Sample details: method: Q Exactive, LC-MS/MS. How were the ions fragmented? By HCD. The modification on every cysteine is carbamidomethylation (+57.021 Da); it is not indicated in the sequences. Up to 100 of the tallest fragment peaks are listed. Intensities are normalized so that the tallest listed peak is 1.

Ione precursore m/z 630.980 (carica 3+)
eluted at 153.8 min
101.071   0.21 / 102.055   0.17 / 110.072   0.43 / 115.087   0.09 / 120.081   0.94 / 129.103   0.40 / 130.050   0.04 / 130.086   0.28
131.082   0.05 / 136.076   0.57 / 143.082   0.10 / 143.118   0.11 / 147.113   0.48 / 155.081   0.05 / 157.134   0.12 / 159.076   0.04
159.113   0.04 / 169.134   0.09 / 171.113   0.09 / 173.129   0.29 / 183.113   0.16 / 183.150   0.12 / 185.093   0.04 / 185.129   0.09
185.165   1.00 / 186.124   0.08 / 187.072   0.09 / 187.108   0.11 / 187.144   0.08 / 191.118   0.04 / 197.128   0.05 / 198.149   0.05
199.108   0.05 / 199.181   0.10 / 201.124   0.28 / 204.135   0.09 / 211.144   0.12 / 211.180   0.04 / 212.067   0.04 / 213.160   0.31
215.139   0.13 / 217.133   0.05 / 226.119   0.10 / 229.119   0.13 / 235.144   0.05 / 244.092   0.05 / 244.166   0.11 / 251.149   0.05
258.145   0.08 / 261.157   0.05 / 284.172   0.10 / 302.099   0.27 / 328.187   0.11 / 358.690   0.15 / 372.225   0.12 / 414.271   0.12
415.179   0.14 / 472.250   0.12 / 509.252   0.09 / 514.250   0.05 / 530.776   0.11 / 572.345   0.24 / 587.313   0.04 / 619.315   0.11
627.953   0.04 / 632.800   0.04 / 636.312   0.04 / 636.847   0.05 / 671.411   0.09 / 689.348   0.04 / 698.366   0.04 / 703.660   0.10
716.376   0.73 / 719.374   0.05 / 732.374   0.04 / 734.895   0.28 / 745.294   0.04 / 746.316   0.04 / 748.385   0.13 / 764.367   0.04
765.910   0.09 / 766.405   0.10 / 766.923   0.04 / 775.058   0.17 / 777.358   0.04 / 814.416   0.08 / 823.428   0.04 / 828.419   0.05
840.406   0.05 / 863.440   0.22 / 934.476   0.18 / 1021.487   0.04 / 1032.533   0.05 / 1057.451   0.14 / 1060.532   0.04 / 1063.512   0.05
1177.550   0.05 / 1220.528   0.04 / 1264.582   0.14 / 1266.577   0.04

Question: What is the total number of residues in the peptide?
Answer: Length: 17 residues.

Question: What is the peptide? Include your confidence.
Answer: VLDADLSNEAFPFSTHK
P(correct): 99%

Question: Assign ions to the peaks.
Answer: 185.165 -> a2 | 120.081 -> immonium F | 716.376 -> y6 | 147.113 -> y1 | 110.072 -> immonium H | 129.103 -> y1-18 | 213.160 -> b2 | 173.129 -> LS-28 internal | 201.124 -> LS internal | 130.086 -> y1-17 | 302.099 -> DAD internal | 863.440 -> y7 | 934.476 -> y8 | 102.055 -> immonium E | 183.113 -> LS-18 internal | 358.690 -> y6^2 | 1264.582 -> y11 | 415.179 -> LDAD internal | 229.119 -> LD internal | 472.250 -> y4 | 619.315 -> y5 | 328.187 -> b3 | 284.172 -> y2 | 187.072 -> DA internal | 1177.550 -> y10 | 1063.512 -> y9 | 828.419 -> b8 | 244.092 -> NE internal | 514.250 -> b5 | 698.366 -> y6-18 | 159.076 -> DA-28 internal | 689.348 -> y12^2 | 632.800 -> y11^2

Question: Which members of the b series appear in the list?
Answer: b2, b3, b5 and b8.